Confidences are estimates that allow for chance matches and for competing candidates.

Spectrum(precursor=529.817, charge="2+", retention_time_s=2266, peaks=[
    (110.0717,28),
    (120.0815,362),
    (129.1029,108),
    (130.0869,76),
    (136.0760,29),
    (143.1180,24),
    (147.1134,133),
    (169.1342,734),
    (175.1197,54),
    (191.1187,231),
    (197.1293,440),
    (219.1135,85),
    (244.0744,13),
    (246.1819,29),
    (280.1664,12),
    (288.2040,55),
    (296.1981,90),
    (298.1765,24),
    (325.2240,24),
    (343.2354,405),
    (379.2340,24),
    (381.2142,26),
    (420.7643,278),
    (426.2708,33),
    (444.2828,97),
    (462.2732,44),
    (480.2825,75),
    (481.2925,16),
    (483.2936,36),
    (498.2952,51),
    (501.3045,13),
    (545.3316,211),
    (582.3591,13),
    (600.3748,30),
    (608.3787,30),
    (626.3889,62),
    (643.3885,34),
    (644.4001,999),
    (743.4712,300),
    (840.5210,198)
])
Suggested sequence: FAPVVTTPVK
Match confidence: secure
Modifications: none
Theoretical neutral mass: 1057.6172 Da
Backbone bonds with an ion: 8 of 9
Protein match: Histone-lysine N-methyltransferase 2B (KMT2B, Q9UMN6)
Position in protein: 707-716
Protein's organism: Homo sapiens
Residues whose order the peaks leave open: F1-A2
Fragment assignments:
- F immonium, 120.0815
- y1-H2O, 129.1029
- y1-NH3, 130.0869
- y1, 147.1134
- int PV-CO, 169.1342
- a2, 191.1187
- int PV, 197.1293
- b2, 219.1135
- y2, 246.1819
- int TPV-H2O, 280.1664
- int PVV, 296.1981
- int TPV, 298.1765
- y3-H2O, 325.2240
- y3, 343.2354
- y8^2, 420.7643
- y4-H2O, 426.2708
- y4, 444.2828
- int PVVTT, 498.2952
- y5, 545.3316
- y6-H2O, 626.3889
- y6, 644.4001
- y7, 743.4712
- y8, 840.5210

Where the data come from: The sample originates from Homo sapiens. Proteolytic enzyme: trypsin. Tandem mass spectra were obtained by HCD.